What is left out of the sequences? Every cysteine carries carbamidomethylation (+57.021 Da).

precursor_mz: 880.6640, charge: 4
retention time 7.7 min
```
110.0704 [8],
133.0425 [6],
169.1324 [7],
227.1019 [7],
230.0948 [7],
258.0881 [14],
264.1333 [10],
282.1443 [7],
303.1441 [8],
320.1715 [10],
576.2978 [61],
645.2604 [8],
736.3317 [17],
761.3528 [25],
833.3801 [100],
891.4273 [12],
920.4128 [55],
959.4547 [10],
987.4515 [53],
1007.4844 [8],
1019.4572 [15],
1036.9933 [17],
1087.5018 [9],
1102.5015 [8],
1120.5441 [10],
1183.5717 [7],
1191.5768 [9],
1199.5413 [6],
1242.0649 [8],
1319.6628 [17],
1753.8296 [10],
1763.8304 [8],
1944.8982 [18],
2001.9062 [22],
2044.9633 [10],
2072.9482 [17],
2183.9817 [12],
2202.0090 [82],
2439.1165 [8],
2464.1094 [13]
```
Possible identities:
- YRPENTPEPVSTSVSHYGAEPTTVSPCPSSSAK, highly likely
Mods: only the fixed ones; Formula: C150H231N41O55S; Monoisotopic mass: 3518.6260 Da; Precursor error: +0.3 ppm; Matched intensity: 83%; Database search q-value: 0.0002; Residues whose order the peaks leave open: Y1-R2, P3-T6, P7-E8, P9-V10, S11-H16, P21-T22, T23-V24, P28-K33
Assigned peaks:
833.3801 y8
2202.0090 b20
576.2978 y6
920.4128 y9
987.4515 b8
761.3528 b6
2001.9062 b18
1944.8982 b17
1036.9933 b19++
736.3317 y7
2072.9482 b19
258.0881 int. PC
2183.9817 b20-H2O
891.4273 b16++
1120.5441 y11
320.1715 b2
959.4547 a8
2044.9633 a19
303.1441 b2-NH3
1102.5015 y11-H2O
1763.8304 b16-H2O
110.0704 imm H
1242.0649 b23-H2O++
227.1019 int. PE
230.0948 int. PC-CO
1183.5717 b10
133.0425 imm C(cam)

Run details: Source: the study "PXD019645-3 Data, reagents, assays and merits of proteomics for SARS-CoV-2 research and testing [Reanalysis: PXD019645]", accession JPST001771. Experimental condition: material: cells. The peptides come from proteins digested with trypsin. MS/MS acquired on Orbitrap Fusion Lumos.